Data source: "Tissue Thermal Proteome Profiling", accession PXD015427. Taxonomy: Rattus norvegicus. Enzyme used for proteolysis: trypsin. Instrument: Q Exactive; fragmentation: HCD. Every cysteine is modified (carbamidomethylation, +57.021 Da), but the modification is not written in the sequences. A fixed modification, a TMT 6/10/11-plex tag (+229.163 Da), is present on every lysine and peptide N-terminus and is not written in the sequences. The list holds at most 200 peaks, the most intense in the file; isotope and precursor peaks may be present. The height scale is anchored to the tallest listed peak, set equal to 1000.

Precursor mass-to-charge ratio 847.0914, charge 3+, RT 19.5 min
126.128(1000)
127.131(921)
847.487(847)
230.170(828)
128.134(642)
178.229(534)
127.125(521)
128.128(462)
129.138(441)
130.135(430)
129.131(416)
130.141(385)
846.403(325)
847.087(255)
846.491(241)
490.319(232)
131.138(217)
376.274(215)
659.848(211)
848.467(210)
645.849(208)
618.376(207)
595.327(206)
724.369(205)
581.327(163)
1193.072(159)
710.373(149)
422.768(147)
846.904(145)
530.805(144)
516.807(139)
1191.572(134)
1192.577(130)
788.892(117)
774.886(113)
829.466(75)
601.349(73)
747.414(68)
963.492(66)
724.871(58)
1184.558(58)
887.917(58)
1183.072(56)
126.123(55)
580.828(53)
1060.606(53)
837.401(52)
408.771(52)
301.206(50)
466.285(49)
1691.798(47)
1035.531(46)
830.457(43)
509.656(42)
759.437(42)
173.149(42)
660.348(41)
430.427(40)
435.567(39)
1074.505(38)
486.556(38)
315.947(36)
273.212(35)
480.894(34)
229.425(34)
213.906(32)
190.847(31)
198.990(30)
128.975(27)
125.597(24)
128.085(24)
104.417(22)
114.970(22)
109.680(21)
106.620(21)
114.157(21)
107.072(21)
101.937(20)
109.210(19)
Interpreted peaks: 376.274 [y(1) +K] | 490.319 [y(2) +N] | 618.376 [y(3) +Q] | 747.414 [y(4) +E] | 963.492 [y(6) +DT] | 301.206 [b(1) +A] | 422.768 [b(4)++ +GKE] | 466.285 [b(5)++ +S] | 1060.606 [b(6) +E] | 530.805 [b(6)++] | 595.327 [b(7)++ +E] | 659.848 [b(8)++ +E] | 724.369 [b(9)++ +E] | 788.892 [b(10)++ +E] | 1691.798 [b(11) +D] | 601.349 [y(3)-NH3] | 830.457 [y(5)-H2O] | 837.401 [b(11)-H2O++] | 887.917 [b(12)-H2O++] | 273.212 [a(1)] | 847.087 [prec+++] | 230.170 [tag ion] | 126.123 [reporter] | 126.128 [reporter] | 127.125 [reporter] | 127.131 [reporter] | 128.128 [reporter] | 128.134 [reporter] | 129.131 [reporter] | 129.138 [reporter] | 130.135 [reporter] | 130.141 [reporter] | 131.138 [reporter] | 660.348 [b(8)++ 13C] | 724.871 [b(9)++ 13C]
Top hit: AGKESEEEEEDTEQNK 0.99
Modifications: only the fixed ones | Calculated monoisotopic mass: 2538.2542 Da | Precursor error: -0.7 ppm | Intensity explained: 66% | Cleavages seen: 13 of 15 | Taxon: Rattus norvegicus | Observed mass: 2538.252 Da